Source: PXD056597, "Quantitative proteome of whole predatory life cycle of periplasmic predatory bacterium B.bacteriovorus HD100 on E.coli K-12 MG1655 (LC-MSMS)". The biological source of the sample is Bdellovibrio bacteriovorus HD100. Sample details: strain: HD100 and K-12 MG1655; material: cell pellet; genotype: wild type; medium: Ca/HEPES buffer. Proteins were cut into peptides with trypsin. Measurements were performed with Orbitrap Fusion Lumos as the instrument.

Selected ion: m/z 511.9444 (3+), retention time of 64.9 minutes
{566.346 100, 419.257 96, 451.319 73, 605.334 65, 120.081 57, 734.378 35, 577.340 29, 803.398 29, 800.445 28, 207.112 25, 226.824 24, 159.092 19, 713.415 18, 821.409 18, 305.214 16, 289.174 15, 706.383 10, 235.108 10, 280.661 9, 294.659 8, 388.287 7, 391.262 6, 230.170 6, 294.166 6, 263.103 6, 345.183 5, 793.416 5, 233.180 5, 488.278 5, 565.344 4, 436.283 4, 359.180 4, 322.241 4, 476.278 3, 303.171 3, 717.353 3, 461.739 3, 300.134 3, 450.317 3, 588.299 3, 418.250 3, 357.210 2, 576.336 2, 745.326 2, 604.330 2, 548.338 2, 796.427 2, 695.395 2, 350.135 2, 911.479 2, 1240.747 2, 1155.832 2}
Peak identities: imm F 120.081, imm W 159.092, internal-SF-CO 207.112, internal-SF 235.108, internal-FD 263.103, whole tag 305.214, internal-SFD 350.135, y3²⁺ 357.210, a1 391.262, b1 419.257, y1 451.319, y2-H2O 548.338, y2 566.346, a2 577.340, b2 605.334, a3 706.383, y3 713.415, b3-NH3 717.353, b3 734.378, a4 793.416, y4 800.445, b4-H2O 803.398, b4 821.409, y5-H2O 911.479
Interpretation: (tmtpro)-NWESFDK(tmtpro)
Confidence in the match: confident, 99%
Modified residues: a TMTpro tag on the N-terminus and a TMTpro tag on K7 | Formula: C58[13C]14H106N12[15N]4O20 | Calculated monoisotopic mass: 1532.8120 Da | Explained intensity: 82% | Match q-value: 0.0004 | Organism: Bdellovibrio bacteriovorus